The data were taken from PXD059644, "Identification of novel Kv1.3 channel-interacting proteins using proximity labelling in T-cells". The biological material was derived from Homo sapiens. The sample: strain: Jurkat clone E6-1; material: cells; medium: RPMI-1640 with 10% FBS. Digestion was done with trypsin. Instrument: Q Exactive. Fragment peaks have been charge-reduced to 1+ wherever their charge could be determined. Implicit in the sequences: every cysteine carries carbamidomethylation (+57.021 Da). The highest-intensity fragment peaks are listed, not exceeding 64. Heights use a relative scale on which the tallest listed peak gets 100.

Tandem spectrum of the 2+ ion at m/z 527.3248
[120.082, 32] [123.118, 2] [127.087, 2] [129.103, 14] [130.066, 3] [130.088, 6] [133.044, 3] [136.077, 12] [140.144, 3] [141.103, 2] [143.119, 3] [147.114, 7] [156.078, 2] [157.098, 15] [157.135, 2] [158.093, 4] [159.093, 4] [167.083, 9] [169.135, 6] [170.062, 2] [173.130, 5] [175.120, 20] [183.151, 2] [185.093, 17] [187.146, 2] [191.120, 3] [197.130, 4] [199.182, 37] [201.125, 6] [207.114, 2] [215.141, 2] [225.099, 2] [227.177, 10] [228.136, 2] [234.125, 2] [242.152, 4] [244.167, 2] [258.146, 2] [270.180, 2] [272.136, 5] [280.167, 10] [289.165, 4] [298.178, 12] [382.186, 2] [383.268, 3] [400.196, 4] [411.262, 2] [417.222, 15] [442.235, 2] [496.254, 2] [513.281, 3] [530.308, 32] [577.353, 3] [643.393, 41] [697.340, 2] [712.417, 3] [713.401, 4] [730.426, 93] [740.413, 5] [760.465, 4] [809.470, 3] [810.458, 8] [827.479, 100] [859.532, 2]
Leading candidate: ILPSLLQNR 99%
Modifications: none; Intensity explained: 76%; Bond coverage: 7 of 8; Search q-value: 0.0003; From protein: Nesprin-2 (SYNE2, Q8WXH0); Species: Homo sapiens; Neutral mass: 1052.635 Da
Peak assignments: 827.479 -> y7, 730.426 -> y6, 643.393 -> y5, 199.182 -> a2, 530.308 -> y4, 175.120 -> y1, 185.093 -> internal PS, 157.098 -> internal PS-CO, 417.222 -> y3, 298.178 -> internal LPS, 280.167 -> internal LPS-H2O, 227.177 -> b2, 167.083 -> internal PS-H2O, 810.458 -> y7-NH3, 201.125 -> internal SL, 173.130 -> internal SL-CO, 272.136 -> y2-NH3, 400.196 -> y3-NH3, 158.093 -> y1-NH3, 713.401 -> y6-NH3, 289.165 -> y2, 242.152 -> internal LQ, 513.281 -> y4-NH3, 712.417 -> y6-H2O, 809.470 -> y7-H2O, 383.268 -> a4, 411.262 -> b4